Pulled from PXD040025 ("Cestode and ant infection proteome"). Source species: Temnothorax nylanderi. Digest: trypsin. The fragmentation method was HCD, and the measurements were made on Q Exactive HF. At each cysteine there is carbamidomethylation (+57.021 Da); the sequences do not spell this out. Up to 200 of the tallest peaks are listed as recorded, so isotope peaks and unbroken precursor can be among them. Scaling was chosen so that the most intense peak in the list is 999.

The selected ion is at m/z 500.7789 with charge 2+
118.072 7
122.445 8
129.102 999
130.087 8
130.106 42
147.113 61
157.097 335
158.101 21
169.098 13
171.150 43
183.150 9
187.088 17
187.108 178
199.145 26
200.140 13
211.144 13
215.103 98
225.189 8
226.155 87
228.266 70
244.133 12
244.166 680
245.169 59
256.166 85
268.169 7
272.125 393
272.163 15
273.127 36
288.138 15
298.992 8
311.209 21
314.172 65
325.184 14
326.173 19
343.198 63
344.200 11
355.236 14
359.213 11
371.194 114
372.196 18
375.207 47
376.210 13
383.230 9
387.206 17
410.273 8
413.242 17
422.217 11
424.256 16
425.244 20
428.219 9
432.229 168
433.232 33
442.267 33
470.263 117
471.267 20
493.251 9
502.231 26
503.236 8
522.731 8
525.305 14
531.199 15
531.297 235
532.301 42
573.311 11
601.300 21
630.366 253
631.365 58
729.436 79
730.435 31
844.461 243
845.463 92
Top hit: GVDVVVGMPK
Match confidence: confident
Chemical formula: C44H77N11O13S; Calculated monoisotopic mass: 999.5423 Da; Explained intensity: 92%; Backbone bonds with an ion: 8 of 9
Matched peaks: a2 129.10, y2 244.17, b3 272.13, b2 157.10, y6 630.37, y8 844.46, y5 531.30, internal VD-CO 187.11, y4 432.23, b5 470.26, b4 371.19, internal VD 215.10, y8 13C 845.46, y2-H2O 226.16, internal VVG 256.17, y7 729.44, internal VDV 314.17, a4 343.20, y1 147.11, y2 13C 245.17, y6 13C 631.37, y3 375.21, internal VV-CO 171.15, a2 13C 130.11, y5 13C 532.30, b3 13C 273.13, a5 442.27, y4 13C 433.23, y7 13C 730.44, internal VV 199.15, b2 13C 158.10, b5 13C 471.27, b4 13C 372.20, internal VVGM 387.21, internal VDVV 413.24, internal VGM 288.14, internal VVVG 355.24, y3 13C 376.21, a4 13C 344.20, y1-NH3 130.09